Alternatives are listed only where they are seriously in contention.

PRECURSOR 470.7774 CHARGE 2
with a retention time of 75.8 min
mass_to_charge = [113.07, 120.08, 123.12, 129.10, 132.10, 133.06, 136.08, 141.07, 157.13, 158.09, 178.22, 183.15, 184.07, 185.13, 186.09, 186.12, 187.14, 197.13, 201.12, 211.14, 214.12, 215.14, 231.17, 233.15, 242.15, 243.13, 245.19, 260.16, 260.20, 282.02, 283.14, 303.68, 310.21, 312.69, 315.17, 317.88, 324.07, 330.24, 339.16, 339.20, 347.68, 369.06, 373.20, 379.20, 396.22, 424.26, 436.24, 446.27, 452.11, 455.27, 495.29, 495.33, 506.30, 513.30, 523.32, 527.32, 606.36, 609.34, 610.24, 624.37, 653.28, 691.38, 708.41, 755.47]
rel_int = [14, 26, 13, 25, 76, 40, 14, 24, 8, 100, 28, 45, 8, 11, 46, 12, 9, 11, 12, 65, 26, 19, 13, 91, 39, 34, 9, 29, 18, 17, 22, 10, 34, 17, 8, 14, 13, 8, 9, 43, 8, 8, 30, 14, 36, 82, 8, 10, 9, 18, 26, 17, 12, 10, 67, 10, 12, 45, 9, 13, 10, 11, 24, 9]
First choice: NAPLVNVTL (0.99)
Error: +1.4 ppm; Bond coverage: 7 of 8; Observed mass: 939.540 Da
Assigned peaks:
- y1, 132.10
- y2, 233.15
- y4, 446.27
- y7, 755.47
- b2, 186.09
- b3, 283.14
- b4, 396.22
- b5, 495.29
- b6, 609.34
- b7, 708.41
- y2-H2O, 215.14
- y5-H2O, 527.32
- b4-NH3, 379.20
- b7-NH3, 691.38
- a2, 158.09
- internal-PLV, 310.21
- internal-NVT, 315.17
- internal-PLVN, 424.26
- internal-PLVNV, 523.32
- internal-PLVNVT, 624.37

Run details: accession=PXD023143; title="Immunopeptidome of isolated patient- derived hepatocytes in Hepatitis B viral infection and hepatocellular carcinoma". Source species: Homo sapiens. Conditions of this sample: extract: HLA-I bound peptides (immunoprecipitation). The samples were not digested with a protease. Fragmentation: HCD; instrument: Orbitrap Fusion Lumos.